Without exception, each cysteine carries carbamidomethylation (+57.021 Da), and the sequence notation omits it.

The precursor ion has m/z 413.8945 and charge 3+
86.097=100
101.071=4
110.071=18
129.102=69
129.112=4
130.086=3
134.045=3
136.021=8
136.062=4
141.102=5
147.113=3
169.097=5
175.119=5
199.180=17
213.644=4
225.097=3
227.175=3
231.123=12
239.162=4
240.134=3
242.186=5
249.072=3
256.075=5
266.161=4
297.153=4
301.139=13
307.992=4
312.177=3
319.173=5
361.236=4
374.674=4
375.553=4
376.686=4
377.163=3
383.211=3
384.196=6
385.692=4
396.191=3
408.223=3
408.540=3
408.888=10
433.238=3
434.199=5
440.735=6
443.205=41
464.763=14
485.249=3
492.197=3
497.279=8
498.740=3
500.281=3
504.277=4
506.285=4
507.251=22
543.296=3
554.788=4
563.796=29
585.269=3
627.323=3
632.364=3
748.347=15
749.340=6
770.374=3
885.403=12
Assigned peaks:
- 134.045: y1
- 249.072: y2
- 377.163: y3
- 492.197: y4
- 748.347: y7
- 374.674: y7^2
- 885.403: y8
- 443.205: y8^2
- 507.251: y9^2
- 563.796: y10^2
- 227.175: b2
- 434.199: y8-18^2
- 498.740: y9-17^2
- 554.788: y10-18^2
- 199.180: a2
- 408.223: precursor-17^3
- 242.186: LK internal
- 266.161: KH internal
- 86.097: imm(L/I)
- 110.071: imm(H)
Interpretation: ILKHGAKDKDD
Probability correct: 99%
Also possible: nothing close
Modified residues: none
Chemical formula: C53H90N16O18
Theoretical neutral mass: 1238.6619 Da
Precursor error: -0.2 ppm
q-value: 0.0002

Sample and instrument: Species listed for the study: Homo sapiens and Mus musculus. Digestion: trypsin. The measurements were made on Q Exactive.